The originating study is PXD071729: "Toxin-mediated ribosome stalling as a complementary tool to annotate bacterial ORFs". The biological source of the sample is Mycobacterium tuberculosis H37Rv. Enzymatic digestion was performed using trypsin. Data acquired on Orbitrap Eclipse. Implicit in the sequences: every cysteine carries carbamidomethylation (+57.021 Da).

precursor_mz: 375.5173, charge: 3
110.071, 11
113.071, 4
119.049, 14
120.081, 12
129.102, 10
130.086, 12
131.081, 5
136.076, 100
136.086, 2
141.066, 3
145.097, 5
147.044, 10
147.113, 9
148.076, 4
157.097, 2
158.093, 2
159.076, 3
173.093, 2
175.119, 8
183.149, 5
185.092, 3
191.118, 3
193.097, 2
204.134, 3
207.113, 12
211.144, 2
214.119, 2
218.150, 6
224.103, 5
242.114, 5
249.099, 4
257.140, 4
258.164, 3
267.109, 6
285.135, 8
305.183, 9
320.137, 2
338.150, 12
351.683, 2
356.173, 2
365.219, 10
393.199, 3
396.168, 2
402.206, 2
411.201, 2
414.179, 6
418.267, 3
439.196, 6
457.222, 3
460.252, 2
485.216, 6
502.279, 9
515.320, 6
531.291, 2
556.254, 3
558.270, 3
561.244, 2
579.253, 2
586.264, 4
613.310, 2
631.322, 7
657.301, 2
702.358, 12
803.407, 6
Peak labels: y1 147.113, y2 218.150, y3 365.219, y4 502.279, y5 631.322, y6 702.358, y6 2+ 351.683, y7 803.407, y7 2+ 402.206, y1-H2O 129.102, y1-NH3 130.086, y5-H2O 613.310, y7-H2O 2+ 393.199, a2 193.097, internal-GT-CO 131.081, internal-GT-H2O 141.066, internal-TA-CO 145.097, internal-GT 159.076, internal-TA 173.093, internal-EH-H2O 249.099, internal-HF-CO 257.140, internal-EH 267.109, internal-HF 285.135, internal-HFA 356.173, internal-EHF-H2O 396.168, internal-EHF 414.179, internal-TAEH 439.196, internal-AEHF 485.216, immonium H 110.071, immonium F 120.081, immonium Y 136.076
Sequences that fit:
- YGTTAEHFAK (confidence 99%)
Modified residues: none | Chemical formula: C51H73N13O16 | Calculated monoisotopic mass: 1123.5298 Da | Precursor mass error: +0.2 ppm | Share of listed intensity explained: 65% | Protein match: propanoyl-CoA C-acyltransferase (ltp1, O33332) | Position in protein: 168-177 | Taxon: Mycobacterium tuberculosis | Neutral mass: 1123.530 Da | Order taken from the database: Y1-T3